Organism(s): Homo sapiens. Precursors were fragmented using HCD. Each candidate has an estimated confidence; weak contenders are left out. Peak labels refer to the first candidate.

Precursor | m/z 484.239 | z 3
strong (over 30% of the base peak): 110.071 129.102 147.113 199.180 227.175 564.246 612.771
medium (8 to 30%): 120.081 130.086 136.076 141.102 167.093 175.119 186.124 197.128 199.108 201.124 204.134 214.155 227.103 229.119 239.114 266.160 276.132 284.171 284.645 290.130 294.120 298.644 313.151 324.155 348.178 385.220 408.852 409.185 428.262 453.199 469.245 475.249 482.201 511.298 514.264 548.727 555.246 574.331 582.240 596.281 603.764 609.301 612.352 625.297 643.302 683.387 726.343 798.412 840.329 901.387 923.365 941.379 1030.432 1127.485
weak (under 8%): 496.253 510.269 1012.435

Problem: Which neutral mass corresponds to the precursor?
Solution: 1449.695 Da = 3 × (m/z − 1.00728).

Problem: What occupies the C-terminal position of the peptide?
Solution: It is lysine (K).

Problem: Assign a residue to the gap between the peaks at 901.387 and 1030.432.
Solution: Subtraction gives 129.045, which matches the residue mass of glutamate (E) (129.043).

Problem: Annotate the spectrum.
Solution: y1 = 147.113, y2 = 284.171, y3 = 385.220, y4 = 514.264, y5 = 643.302, y7 = 901.387, y8 = 1030.432, y9 = 1127.485, y9(2+) = 564.246, y10(2+) = 612.771, y10(3+) = 408.852, b2 = 227.175, y1-H2O = 129.102, y1-NH3 = 130.086, y2-H2O = 266.160, y4-H2O = 496.253, y5-H2O = 625.297, y5-H2O(2+) = 313.151, y9-H2O(2+) = 555.246, y10-H2O(2+) = 603.764, a2 = 199.180, internal-PE-CO = 199.108, internal-PE = 227.103, internal-TH = 239.114, internal-PPE = 324.155, internal-PPEE = 453.199, internal-PPEEE = 582.240, imm(H) = 110.071, y10(3+) 13C = 409.185

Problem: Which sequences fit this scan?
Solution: ILPPEEEEETHK
Estimated probability: 99%